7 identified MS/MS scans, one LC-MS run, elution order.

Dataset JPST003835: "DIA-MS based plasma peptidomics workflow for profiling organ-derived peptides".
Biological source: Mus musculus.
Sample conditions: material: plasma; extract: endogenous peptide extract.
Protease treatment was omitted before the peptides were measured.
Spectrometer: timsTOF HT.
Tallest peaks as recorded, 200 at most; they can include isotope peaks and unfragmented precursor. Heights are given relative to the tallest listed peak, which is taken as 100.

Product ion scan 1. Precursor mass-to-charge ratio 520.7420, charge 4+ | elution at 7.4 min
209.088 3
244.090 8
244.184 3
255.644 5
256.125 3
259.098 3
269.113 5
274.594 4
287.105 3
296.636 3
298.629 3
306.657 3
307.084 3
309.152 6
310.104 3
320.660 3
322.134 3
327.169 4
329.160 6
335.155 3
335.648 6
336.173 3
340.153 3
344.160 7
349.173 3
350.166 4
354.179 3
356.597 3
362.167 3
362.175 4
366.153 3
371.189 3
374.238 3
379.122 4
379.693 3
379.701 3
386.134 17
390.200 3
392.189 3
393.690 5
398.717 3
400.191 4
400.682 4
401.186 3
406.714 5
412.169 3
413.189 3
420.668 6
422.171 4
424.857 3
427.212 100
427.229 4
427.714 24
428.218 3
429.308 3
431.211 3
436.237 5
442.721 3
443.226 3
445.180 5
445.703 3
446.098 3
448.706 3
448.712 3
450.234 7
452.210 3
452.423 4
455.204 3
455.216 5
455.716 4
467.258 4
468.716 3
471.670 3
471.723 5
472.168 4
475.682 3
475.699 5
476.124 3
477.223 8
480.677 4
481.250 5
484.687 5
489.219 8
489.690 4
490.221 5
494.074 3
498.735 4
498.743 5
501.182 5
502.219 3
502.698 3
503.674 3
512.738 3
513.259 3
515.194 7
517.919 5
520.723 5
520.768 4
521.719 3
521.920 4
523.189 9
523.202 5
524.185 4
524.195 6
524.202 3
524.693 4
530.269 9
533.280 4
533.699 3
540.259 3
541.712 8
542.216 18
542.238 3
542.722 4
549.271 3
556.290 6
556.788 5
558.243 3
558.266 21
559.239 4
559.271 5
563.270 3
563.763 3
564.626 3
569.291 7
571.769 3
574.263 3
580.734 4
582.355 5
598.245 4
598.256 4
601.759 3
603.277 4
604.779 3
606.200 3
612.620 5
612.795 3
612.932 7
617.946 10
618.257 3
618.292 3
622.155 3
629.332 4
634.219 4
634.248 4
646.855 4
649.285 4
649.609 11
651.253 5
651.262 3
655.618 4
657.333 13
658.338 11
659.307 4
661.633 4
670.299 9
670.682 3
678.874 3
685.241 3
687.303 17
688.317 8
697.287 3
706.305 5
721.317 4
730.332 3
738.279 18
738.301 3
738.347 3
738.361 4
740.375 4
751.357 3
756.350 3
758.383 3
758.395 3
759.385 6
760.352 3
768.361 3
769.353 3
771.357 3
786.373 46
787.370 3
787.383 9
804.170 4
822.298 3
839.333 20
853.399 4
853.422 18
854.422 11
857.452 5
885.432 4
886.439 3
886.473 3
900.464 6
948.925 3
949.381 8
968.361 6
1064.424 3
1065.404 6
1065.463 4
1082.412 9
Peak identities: b6-H2O(2+) 320.660; y3 386.134; b7(2+) 393.690; y8-H2O(2+) 475.682; y8(2+) 484.687; y4 523.189; y4 M+1 524.195; y9(2+) 541.712; y10(2+) 598.256; b11-NH3(2+) 612.795; y16(3+) 617.946; y5-NH3 634.219; y5 651.253; y6 738.279; a7 758.383; b7-H2O 768.361; b7-NH3 769.353; b7 786.373; b7 M+1 787.370; b7 M+1 787.383; y7-NH3 822.298; y7 839.333; a8 857.452; b8 885.432; b8 M+1 886.439; y8 968.361; y9-NH3 1065.404; y9 1082.412
Putative IDs:
1) VETRDGQVINETSQHHDD: 99%

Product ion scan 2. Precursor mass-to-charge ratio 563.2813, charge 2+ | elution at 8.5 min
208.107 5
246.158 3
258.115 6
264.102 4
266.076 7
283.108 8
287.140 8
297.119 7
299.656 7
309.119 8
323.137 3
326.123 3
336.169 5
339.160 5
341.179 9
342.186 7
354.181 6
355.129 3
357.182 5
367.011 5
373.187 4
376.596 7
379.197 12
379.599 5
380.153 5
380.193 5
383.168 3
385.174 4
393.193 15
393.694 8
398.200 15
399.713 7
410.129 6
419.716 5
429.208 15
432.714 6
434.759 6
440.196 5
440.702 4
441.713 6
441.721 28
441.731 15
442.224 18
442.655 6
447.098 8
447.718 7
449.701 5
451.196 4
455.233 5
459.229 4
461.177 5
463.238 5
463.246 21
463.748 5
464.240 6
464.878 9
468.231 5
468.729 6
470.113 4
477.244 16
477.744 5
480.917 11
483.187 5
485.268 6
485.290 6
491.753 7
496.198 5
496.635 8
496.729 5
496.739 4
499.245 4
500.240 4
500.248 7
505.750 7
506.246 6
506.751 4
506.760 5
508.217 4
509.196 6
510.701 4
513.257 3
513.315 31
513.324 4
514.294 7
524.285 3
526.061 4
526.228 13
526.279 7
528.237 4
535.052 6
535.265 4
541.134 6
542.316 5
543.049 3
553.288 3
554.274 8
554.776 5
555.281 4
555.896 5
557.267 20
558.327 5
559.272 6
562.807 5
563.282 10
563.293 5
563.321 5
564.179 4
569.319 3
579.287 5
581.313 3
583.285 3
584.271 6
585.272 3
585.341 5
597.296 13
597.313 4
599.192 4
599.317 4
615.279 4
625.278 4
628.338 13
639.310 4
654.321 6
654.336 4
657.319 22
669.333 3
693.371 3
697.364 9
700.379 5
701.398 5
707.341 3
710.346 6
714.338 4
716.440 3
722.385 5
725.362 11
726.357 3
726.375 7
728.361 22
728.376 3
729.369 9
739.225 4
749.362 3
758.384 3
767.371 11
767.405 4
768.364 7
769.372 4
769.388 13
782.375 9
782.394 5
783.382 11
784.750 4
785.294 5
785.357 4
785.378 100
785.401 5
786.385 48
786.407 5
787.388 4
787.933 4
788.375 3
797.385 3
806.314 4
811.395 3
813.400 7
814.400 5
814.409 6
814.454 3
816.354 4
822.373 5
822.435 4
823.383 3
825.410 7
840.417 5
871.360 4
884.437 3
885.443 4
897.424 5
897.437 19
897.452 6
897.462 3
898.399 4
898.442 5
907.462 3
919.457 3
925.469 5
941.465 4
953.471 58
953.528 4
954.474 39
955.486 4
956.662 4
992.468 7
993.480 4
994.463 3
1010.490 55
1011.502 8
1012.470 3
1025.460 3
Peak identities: b4-H2O 339.160; y4 341.179; b4 357.182; b9(2+) 393.193; b9(2+) M+1 393.694; y5 398.200; b10-H2O(2+) 432.714; b10(2+) 441.721; b10(2+) M+1 442.224; b11-H2O(2+) 468.231; b11-NH3(2+) 468.729; b11(2+) 477.244; b11(2+) M+1 477.744; b5 485.268; b12-H2O(2+) 496.739; b12(2+) 505.750; b6-H2O 524.285; p-H2O(2+) 554.274; p-H2O(2+) M+1 554.776; p-H2O(2+) M+2 555.281; p(2+) 563.282; y7 584.271; y7 M+1 585.272; b7-H2O 639.310; b7 657.319; b8-H2O 710.346; b8 728.361; b8 M+1 729.369; b9-H2O 767.371; b9-NH3 768.364; b9-NH3 M+1 769.372; y9 769.388; b9 785.378; b9 M+1 786.385; b9 M+2 787.388; y10 840.417; y11 897.437; a11 925.469; b11 953.471; b11 M+1 954.474; b12-H2O 992.468; b12-H2O M+1 993.480; y12-H2O 994.463; b12 1010.490; b12 M+1 1011.502; y12 1012.470
Putative IDs:
1) LDGAKGDAGPAGP: 99%

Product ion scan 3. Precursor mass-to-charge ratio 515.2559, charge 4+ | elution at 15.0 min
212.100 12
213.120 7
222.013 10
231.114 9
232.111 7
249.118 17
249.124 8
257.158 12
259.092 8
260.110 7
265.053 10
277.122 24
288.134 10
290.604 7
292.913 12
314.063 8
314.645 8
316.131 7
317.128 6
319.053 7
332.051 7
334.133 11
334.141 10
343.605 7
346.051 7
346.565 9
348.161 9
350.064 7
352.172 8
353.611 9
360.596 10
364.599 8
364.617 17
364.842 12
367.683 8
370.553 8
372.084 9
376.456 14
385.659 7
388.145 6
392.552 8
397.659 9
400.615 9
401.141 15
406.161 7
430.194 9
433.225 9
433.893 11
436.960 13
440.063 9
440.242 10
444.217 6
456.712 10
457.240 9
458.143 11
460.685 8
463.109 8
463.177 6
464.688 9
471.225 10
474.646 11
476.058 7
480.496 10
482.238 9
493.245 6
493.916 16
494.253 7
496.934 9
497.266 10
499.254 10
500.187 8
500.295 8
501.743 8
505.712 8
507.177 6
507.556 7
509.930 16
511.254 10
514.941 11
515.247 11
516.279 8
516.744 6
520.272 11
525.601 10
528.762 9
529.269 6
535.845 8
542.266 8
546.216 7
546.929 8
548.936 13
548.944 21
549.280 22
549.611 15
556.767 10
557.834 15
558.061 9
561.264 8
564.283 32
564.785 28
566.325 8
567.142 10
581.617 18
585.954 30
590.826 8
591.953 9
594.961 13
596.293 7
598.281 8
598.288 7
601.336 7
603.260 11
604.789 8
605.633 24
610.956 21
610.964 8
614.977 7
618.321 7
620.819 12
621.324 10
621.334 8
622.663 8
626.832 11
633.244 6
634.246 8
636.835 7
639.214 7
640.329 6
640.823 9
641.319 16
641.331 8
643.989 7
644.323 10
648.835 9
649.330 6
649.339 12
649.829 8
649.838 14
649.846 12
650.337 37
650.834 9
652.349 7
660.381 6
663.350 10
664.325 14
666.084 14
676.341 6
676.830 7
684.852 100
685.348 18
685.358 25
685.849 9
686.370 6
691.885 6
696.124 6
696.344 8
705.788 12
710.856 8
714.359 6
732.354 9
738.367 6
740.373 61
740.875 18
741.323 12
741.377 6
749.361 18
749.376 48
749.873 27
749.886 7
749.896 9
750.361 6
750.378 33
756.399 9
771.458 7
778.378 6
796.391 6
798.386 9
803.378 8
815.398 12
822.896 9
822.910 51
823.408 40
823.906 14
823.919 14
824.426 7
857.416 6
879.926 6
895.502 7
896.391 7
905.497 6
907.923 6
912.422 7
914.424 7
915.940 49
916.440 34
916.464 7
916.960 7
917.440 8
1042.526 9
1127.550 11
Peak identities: GEF-H2O internal 316.131; GEF internal 334.141; EFE internal 406.161; y12(3+) 433.225; y8(2+) 456.712; y15(3+) 548.944; y15(3+) M+1 549.280; y15(3+) M+2 549.611; b6 561.264; y10(2+) 564.283; y10(2+) M+1 564.785; y16(3+) 591.953; y17(3+) 610.956; y11(2+) 620.819; y11(2+) M+1 621.324; y12-H2O(2+) 640.329; y12-NH3(2+) 640.823; y18(3+) 643.989; y18(3+) M+1 644.323; y12(2+) 649.339; y12(2+) M+1 649.838; y12(2+) M+1 649.846; y13-NH3(2+) 676.341; y13(2+) 684.852; y13(2+) M+1 685.348; y13(2+) M+1 685.358; y13(2+) M+2 685.849; b15-H2O(2+) 714.359; y14-H2O(2+) 740.373; y14-H2O(2+) M+1 740.875; y14-H2O(2+) M+2 741.377; y14(2+) 749.376; y14(2+) M+1 749.873; y7 798.386; y15(2+) 822.910; y15(2+) M+1 823.408; y15(2+) M+2 823.906; b18-NH3(2+) 907.923; y8 912.422; y17(2+) 915.940; y17(2+) M+1 916.440; b18(2+) 916.464; b18(2+) M+1 916.960; y10 1127.550
Putative IDs:
1) AGVGEFEAGISKNGQTREHA: 99%

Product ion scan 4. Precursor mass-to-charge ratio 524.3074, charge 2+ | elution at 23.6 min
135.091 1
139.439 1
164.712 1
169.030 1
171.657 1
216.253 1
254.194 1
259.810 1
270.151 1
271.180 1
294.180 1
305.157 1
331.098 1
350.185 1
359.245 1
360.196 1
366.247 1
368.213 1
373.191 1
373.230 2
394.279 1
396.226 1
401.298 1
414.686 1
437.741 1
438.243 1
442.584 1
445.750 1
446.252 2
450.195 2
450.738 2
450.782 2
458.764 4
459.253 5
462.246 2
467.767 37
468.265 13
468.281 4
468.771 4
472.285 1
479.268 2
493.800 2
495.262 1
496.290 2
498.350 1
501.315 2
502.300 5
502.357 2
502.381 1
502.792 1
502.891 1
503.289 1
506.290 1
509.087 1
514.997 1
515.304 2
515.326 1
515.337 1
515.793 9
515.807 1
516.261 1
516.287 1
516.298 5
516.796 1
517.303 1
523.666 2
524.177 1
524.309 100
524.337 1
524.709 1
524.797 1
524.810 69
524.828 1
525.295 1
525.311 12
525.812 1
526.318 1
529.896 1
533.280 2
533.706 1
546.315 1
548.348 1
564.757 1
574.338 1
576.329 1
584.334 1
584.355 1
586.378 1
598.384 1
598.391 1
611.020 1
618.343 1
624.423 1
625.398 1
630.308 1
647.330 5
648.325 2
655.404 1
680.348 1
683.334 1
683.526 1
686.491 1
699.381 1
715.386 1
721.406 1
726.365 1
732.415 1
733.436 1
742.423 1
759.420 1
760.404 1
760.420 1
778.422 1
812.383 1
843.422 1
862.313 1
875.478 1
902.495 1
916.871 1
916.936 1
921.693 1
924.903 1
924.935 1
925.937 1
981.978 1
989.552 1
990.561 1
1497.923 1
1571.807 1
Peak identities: y2-NH3 271.180; y8-NH3(2+) 437.741; y8-NH3(2+) M+1 438.243; y8(2+) 446.252; b8(2+) 458.764; b4 462.246; p-H2O(2+) 515.304; y4 515.326; p-NH3(2+) 515.793; b5-NH3 516.261; p(2+) 524.309; b5 533.280; y5 586.378; b6-NH3 630.308; b6 647.330; a7 732.415; y6 733.436; b7 760.404
Putative IDs:
1) RGTFANIRL: 99%

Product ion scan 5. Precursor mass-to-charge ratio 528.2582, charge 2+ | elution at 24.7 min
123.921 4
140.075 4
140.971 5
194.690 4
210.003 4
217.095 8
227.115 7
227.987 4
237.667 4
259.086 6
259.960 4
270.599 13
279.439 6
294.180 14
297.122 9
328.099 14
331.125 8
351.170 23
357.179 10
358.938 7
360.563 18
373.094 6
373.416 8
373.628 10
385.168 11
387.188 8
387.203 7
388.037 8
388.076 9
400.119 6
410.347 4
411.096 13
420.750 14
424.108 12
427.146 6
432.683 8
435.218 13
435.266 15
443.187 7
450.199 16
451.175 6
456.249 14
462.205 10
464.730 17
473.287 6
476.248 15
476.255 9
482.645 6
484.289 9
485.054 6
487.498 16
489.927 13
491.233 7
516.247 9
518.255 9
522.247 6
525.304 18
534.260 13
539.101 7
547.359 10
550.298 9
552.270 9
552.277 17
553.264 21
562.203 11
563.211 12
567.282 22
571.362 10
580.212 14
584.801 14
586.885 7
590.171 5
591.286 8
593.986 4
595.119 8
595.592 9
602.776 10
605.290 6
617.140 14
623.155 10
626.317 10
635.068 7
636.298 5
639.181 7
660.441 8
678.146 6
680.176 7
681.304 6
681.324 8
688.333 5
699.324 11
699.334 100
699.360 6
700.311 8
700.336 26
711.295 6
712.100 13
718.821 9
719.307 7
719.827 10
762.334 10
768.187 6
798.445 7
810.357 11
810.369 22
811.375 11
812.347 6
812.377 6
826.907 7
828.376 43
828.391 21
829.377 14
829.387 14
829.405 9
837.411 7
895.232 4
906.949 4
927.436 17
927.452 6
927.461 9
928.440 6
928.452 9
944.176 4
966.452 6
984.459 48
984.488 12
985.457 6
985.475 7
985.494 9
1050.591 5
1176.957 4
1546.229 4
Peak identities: y2 294.180; b4 357.179; EEK internal 387.188; y4-H2O 534.260; y4 552.270; y5-H2O 681.324; y5 699.334; y5 M+1 700.336; b7 762.334; y6-H2O 810.369; y6-H2O M+1 811.375; y6-H2O M+2 812.377; y6 828.376; y6 M+1 829.377; y7 927.452; y8-H2O 966.452; y8 984.459; y8 M+1 985.457
Putative IDs:
1) AGVEFEEKF: 99%

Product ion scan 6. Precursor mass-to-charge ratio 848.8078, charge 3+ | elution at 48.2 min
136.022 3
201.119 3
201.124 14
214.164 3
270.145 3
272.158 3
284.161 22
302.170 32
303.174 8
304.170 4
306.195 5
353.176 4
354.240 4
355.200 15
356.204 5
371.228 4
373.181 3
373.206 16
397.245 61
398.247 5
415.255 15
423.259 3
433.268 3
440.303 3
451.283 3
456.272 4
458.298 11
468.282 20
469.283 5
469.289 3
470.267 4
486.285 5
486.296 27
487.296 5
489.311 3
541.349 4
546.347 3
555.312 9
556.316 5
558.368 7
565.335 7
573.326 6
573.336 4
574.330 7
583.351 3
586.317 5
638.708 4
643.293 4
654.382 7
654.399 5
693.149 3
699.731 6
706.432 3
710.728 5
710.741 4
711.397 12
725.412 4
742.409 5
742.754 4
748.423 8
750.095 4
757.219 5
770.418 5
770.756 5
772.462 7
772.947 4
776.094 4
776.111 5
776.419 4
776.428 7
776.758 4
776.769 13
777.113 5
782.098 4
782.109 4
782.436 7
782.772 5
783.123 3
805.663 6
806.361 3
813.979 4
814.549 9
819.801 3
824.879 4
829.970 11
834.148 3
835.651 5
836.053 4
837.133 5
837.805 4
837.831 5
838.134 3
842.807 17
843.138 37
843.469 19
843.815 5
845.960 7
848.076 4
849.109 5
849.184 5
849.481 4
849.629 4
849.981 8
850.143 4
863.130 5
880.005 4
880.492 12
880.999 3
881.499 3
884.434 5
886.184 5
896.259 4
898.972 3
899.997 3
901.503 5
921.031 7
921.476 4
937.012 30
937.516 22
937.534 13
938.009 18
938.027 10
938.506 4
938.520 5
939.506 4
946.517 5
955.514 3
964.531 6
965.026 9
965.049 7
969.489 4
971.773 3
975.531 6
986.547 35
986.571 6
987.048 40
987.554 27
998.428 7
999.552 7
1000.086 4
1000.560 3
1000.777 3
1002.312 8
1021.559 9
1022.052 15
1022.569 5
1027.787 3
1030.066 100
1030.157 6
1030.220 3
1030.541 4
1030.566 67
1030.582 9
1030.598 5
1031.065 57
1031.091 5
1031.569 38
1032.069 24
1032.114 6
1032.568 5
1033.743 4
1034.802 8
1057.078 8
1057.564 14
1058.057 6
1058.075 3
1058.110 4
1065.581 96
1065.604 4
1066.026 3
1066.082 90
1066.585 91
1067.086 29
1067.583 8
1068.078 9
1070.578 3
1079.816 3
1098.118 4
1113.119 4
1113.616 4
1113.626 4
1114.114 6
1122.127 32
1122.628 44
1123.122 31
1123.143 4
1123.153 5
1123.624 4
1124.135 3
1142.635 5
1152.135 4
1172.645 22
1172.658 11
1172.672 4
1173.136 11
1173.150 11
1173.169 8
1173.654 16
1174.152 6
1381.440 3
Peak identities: b2 201.124; LAS internal 272.158; b3-H2O 284.161; b3 302.170; b3 M+1 303.174; LASV internal 371.228; TLAS internal 373.206; b4-H2O 397.245; b4-H2O M+1 398.247; b4 415.255; a5 458.298; b5-H2O 468.282; b5-H2O M+1 469.283; b5-H2O M+1 469.289; b5 486.296; b5 M+1 487.296; y8(2+) 489.311; b6-H2O 555.312; b6-H2O M+1 556.316; y5 558.368; b6 573.326; b7-H2O 654.382; y20(3+) 748.423; y21(3+) 782.098; y21(3+) M+1 782.436; y21(3+) M+2 782.772; y7 814.549; y22(3+) 819.801; p-H2O(3+) 842.807; p-NH3(3+) 843.138; p-NH3(3+) M+1 843.469; y15(2+) 880.005; b17-NH3(2+) 921.476; y16(2+) 937.012; y16(2+) M+1 937.516; y17(2+) 986.547; y17(2+) M+1 987.048; y17(2+) M+2 987.554; y18-NH3(2+) 1021.559; y18-NH3(2+) M+1 1022.052; y18(2+) 1030.066; y19-NH3(2+) 1057.078; y19(2+) 1065.581; y19(2+) M+1 1066.082; y19(2+) M+2 1066.585; y19(2+) M+3 1067.086; y20-H2O(2+) 1113.119; y20-H2O(2+) M+1 1113.616; y20-H2O(2+) M+1 1113.626; y20-H2O(2+) M+2 1114.114; y20(2+) 1122.127; y20(2+) M+1 1122.628; y20(2+) M+2 1123.122; y20(2+) M+3 1123.624; b21(2+) 1142.635; y21(2+) 1172.645
Putative IDs:
1) SLTLASVNTDFAFSLYKKLALKN: 90%

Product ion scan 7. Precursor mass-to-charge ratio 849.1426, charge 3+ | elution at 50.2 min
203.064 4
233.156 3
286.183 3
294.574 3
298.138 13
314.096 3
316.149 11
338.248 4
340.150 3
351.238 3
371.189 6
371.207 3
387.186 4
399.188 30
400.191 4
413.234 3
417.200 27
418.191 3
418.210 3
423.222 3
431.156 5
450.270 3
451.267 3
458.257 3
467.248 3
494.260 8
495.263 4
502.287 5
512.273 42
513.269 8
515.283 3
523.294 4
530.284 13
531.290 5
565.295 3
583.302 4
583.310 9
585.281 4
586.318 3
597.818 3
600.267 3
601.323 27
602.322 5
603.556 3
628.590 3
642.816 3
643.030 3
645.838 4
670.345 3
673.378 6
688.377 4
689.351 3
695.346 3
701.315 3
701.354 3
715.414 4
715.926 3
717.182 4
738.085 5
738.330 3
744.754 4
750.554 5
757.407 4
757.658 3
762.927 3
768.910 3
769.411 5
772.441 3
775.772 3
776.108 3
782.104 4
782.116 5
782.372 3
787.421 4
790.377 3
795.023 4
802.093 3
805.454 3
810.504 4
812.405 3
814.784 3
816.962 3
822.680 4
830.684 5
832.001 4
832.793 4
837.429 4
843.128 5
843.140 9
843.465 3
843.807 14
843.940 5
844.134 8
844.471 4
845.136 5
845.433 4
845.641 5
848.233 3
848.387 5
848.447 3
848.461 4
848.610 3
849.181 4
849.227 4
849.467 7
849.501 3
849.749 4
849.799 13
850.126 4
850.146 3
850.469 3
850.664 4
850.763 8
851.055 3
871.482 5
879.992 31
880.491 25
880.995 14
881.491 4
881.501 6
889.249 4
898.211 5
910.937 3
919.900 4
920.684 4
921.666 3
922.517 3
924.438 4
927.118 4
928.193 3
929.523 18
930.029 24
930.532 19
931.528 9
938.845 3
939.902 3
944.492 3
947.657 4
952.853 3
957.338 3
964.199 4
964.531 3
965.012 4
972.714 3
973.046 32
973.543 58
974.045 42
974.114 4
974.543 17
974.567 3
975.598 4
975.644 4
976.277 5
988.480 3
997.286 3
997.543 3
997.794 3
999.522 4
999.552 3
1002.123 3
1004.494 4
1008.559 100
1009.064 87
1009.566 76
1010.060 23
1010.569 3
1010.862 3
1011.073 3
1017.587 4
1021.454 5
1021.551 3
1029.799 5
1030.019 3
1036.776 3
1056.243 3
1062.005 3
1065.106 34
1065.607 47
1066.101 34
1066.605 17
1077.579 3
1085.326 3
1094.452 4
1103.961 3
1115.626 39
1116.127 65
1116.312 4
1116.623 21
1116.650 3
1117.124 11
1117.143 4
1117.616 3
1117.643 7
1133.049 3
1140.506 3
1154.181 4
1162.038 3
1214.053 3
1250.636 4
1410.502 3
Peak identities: b2 203.064; b3-H2O 298.138; b3 316.149; b4-H2O 399.188; b4-H2O M+1 400.191; b4 417.200; a5 502.287; b5-H2O 512.273; b5 530.284; b5 M+1 531.290; b6-H2O 583.310; b6 601.323; b6 M+1 602.322; b7-H2O 670.345; b8-H2O 769.411; y13(2+) 772.441; b8 787.421; p-H2O(3+) 843.128; p-H2O(3+) M+1 843.465; y15-NH3(2+) 871.482; y15(2+) 879.992; y15(2+) M+1 880.491; y15(2+) M+2 880.995; y15(2+) M+3 881.491; y15(2+) M+3 881.501; y16(2+) 929.523; y16(2+) M+1 930.029; y16(2+) M+2 930.532; y17(2+) 973.046; y17(2+) M+1 973.543; y17(2+) M+2 974.045; y17(2+) M+3 974.543; y18-H2O(2+) 999.552; y18(2+) 1008.559; y18(2+) M+1 1009.064; y18(2+) M+2 1009.566; y18(2+) M+3 1010.060; y19(2+) 1065.106; y19(2+) M+1 1065.607; y19(2+) M+2 1066.101; y19(2+) M+3 1066.605; y20(2+) 1115.626; y20(2+) M+1 1116.127; y20(2+) M+2 1116.623; y20(2+) M+3 1117.124
Putative IDs:
1) DSLTLASVNTDFAFSLYKKLALK: 90%